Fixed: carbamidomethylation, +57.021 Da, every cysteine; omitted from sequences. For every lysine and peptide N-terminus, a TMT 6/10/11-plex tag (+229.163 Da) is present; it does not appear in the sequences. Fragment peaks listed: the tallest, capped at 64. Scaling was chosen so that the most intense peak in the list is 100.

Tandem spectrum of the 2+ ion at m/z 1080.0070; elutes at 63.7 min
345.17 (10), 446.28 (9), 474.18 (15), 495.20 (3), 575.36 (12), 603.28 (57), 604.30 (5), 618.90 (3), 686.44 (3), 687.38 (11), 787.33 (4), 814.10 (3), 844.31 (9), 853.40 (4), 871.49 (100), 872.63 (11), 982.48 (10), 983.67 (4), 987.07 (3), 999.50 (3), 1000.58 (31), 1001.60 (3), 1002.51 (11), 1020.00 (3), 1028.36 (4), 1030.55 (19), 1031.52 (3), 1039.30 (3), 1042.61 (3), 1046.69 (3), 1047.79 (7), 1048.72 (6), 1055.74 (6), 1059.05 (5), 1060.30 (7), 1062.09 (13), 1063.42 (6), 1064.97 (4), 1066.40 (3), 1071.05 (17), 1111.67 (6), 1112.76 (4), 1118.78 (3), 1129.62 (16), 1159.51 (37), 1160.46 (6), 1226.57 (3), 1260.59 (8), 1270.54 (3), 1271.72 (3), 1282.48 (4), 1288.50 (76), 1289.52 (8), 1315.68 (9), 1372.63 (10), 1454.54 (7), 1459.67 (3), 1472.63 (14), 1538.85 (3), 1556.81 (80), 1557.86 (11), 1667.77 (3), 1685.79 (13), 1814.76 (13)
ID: DEEPSGWEEPSPQSISR
Estimated confidence: 0.99
Other possibilities: none close
PTMs: only the fixed ones
Calculated mass: 2158.0017 Da
Precursor mass error: -1.1 ppm
Intensity explained: 87%
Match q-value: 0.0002
Taxon: Homo sapiens
Order not shown by the fragments: P10-S11, P12-R17
Fragment annotation: 345.17 b(1) | 446.28 a(2) | 474.18 b(2) | 575.36 a(3) | 603.28 b(3) | 604.30 b(3)+i | 687.38 y(6) | 787.33 b(5) | 844.31 b(6) | 853.40 y(8)-H2O | 871.49 y(8) | 872.63 y(8)+i | 982.48 y(9)-H2O | 983.67 y(9)-H2O+i | 1000.58 y(9) | 1001.60 y(9)+i | 1002.51 a(7) | 1030.55 b(7) | 1031.52 b(7)+i | 1071.05 precursor-H2O(2+) | 1111.67 y(10)-H2O | 1112.76 y(10)-H2O+i | 1129.62 y(10) | 1159.51 b(8) | 1160.46 b(8)+i | 1260.59 a(9) | 1270.54 b(9)-H2O | 1271.72 b(9)-H2O+i | 1288.50 b(9) | 1289.52 b(9)+i | 1315.68 y(11) | 1372.63 y(12) | 1454.54 b(11)-H2O | 1459.67 y(13) | 1472.63 b(11) | 1538.85 y(14)-H2O | 1556.81 y(14) | 1557.86 y(14)+i | 1667.77 y(15)-H2O | 1685.79 y(15) | 1814.76 y(16)

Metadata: Species sampled: Homo sapiens. Sample details: fraction: 2. Digestion was done with trypsin. For these measurements the instrument was Orbitrap Fusion Lumos and fragmentation was done by CID. Fragment tolerance: 0.5 m/z.